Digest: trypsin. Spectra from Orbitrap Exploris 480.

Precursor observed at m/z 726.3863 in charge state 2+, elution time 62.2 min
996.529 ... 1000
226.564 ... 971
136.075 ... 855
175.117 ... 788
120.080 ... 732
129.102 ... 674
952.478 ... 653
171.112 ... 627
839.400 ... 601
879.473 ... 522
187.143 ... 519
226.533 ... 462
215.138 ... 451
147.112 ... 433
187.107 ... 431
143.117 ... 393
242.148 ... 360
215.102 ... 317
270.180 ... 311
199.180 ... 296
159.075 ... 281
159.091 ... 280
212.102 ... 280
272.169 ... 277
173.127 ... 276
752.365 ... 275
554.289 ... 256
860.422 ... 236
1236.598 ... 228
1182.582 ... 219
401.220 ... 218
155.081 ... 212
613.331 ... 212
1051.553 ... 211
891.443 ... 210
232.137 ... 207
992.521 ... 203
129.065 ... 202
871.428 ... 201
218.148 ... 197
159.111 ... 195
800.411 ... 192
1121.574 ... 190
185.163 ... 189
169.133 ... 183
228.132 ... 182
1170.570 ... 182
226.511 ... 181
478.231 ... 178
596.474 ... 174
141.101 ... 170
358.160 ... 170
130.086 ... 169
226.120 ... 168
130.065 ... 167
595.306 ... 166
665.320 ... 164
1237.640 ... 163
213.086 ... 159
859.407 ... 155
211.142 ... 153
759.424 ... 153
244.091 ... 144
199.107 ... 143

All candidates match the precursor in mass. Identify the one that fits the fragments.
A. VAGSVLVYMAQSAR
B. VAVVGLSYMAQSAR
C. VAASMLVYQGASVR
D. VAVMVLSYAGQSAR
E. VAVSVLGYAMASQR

Choice D (VAVMVLSYAGQSAR). Counting the matched b and y ions gives 3 for A, 4 for B, 4 for C, 9 for D and 4 for E.

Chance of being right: 99%
Peak labels:
m/z 175.117: y1
m/z 752.365: y7
m/z 839.400: y8
m/z 952.478: y9
m/z 1051.553: y10
m/z 1182.582: y11
m/z 171.112: b2
m/z 270.180: b3
m/z 401.220: b4
m/z 143.117: a2
m/z 136.075: imm Y